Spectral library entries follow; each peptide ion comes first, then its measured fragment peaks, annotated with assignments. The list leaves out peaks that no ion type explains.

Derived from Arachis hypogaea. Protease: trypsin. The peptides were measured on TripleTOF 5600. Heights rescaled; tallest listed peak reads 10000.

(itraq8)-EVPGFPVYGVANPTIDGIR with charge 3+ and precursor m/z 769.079
-----
* [136.075, 3550] imm Y
* [169.133, 2920] internal VP-CO
* [175.118, 2455] y1
* [197.126, 1149] internal VP
* [345.220, 5034] y3
* [434.254, 8794] b1
* [505.325, 1067] a2
* [533.319, 10000] b2
* [687.394, 2976] b4
* [771.431, 3809] y7
* [806.459, 999] a5
* [834.459, 7553] b5
* [868.463, 1029] y8-NH3
* [885.482, 1196] y8
* [931.507, 992] b6
* [956.500, 1505] y9
* [1030.576, 1603] b7
* [1112.612, 1707] y11
* [1250.653, 1070] b9
-----
Certainty: high, 99%

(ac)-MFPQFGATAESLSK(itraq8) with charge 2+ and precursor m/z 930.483
-----
* [373.185, 5898] internal FPQ
* [430.209, 3158] internal PQFG
* [538.348, 7278] y2
* [693.297, 3124] b5
* [738.465, 5399] y4
* [761.411, 3124] y12-H2O^2+
* [1039.606, 6118] y7
* [1167.654, 9916] y9
* [1314.720, 4226] y10
* [1539.807, 10000] y12
* [1686.927, 5946] y13
-----
Certainty: high, 99%